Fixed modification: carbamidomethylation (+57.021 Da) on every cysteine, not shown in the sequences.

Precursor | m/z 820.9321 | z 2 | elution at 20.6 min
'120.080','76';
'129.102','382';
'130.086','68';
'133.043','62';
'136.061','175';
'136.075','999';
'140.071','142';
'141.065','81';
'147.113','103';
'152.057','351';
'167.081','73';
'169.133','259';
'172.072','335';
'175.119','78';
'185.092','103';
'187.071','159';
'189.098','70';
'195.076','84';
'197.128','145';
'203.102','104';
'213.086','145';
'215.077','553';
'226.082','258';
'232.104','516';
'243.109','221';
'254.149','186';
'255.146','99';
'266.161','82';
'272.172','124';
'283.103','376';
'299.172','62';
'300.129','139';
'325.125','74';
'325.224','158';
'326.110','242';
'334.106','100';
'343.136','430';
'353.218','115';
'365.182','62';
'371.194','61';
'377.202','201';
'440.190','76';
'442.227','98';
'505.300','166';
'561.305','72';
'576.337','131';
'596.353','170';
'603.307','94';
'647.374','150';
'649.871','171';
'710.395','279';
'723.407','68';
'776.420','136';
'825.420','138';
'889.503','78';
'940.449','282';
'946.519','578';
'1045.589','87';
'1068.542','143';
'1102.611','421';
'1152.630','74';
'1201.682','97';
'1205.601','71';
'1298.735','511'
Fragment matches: 147.113 -> y1, 377.202 -> y3, 505.300 -> y4, 576.337 -> y5, 647.374 -> y6, 776.420 -> y7, 889.503 -> y8, 946.519 -> y9, 1045.589 -> y10, 1102.611 -> y11, 1201.682 -> y12, 1298.735 -> y13, 649.871 -> y13^2+, 215.077 -> b2, 343.136 -> b3, 440.190 -> b4, 129.102 -> y1-H2O, 130.086 -> y1-NH3, 325.125 -> b3-H2O, 326.110 -> b3-NH3, 254.149 -> int(PVG), 353.218 -> int(PVGV), 371.194 -> int(GLEA)
Ranked matches: {"(carb)-GNQPVGVGLEAAKTEK": "99%"}
Formula: C69H117N21O25
Backbone bonds with an ion: 13 of 15
Organism: Homo sapiens
Observed mass: 1639.850 Da
Order taken from the database: G1-N2, T14-E15

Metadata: This one is from Homo sapiens. Sample conditions: material: lung tissue; clinical group: lung squamous cell carcinoma tumor; method: label-free LC-MS/MS, Q Exactive, basic reversed-phase fractionation; fraction: bRPLC fraction 05. The protein sample was treated with trypsin for digestion. Fragmentation method: HCD.